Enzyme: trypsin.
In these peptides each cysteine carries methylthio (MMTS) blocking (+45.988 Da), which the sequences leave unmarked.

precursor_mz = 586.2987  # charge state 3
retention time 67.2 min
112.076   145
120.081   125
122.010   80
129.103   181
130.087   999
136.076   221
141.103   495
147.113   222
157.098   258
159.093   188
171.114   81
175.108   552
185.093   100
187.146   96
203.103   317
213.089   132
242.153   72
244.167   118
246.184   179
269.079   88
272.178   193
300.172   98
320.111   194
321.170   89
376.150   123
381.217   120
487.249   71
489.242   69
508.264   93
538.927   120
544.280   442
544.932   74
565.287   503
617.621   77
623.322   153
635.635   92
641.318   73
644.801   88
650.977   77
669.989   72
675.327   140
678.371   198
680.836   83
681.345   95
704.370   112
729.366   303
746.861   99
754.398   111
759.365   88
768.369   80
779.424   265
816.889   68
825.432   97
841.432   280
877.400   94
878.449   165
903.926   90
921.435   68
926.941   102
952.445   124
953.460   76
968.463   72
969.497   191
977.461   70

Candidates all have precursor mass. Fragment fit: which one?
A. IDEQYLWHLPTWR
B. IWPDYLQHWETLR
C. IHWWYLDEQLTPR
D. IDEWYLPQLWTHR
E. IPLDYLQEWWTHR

B; IWPDYLQHWETLR. Matches among the b and y ions: 0 for A, 7 for B, 0 for C, 0 for D and 0 for E.

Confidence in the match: 99%
Peak labels: y_5 = 704.370; y_6 = 841.432; y_7 = 969.497; y_9++ = 623.322; y_10++ = 680.836; y_11++ = 729.366; b_2 = 300.172; y_7-NH3 = 952.445; a_2 = 272.178; immonium Y = 136.076; immonium W = 159.093